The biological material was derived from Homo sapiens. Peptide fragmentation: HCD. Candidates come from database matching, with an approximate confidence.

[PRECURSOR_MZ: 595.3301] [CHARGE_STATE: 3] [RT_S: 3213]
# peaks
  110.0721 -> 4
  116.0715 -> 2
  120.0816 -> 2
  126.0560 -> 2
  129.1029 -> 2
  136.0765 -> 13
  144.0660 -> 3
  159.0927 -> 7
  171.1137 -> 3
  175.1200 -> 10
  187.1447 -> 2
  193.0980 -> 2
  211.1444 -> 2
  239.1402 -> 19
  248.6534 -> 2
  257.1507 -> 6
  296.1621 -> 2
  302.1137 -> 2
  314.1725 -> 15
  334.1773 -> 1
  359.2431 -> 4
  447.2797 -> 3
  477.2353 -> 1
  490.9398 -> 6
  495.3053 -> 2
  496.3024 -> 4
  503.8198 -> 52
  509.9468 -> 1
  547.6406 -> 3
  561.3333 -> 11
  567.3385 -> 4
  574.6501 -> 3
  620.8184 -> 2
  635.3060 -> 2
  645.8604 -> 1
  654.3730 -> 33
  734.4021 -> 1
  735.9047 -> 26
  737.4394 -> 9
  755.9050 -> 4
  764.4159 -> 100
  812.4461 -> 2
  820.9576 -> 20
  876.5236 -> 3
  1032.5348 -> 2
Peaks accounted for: 175.1200 = y1, 359.2431 = y3, 496.3024 = y4, 248.6534 = y4^2, 567.3385 = y5, 737.4394 = y7, 447.2797 = y8^2, 503.8198 = y9^2, 561.3333 = y10^2, 654.3730 = y11^2, 735.9047 = y12^2, 490.9398 = y12^3, 764.4159 = y13^2, 509.9468 = y13^3, 820.9576 = y14^2, 547.6406 = y14^3, 144.0660 = b1, 257.1507 = b2, 314.1725 = b3, 477.2353 = b4, 876.5236 = y8-17, 495.3053 = y9-17^2, 645.8604 = y11-17^2, 755.9050 = y13-17^2, 812.4461 = y14-17^2, 239.1402 = b2-18, 296.1621 = b3-18, 116.0715 = a1, 171.1137 = internal LG, 302.1137 = internal WD, 334.1773 = internal LGY, 110.0721 = imm(H), 136.0765 = imm(Y), 159.0927 = imm(W)
Putative IDs:
- [Acetyl]-TLGYWDIRGLAHAIR [99%]
PTMs: acetylation on the N-terminus
Monoisotopic mass: 1782.9529 Da
Precursor mass error: +8.7 ppm
Share of listed intensity explained: 95%
Bonds covered: 12 of 14
Measured neutral mass: 1782.968 Da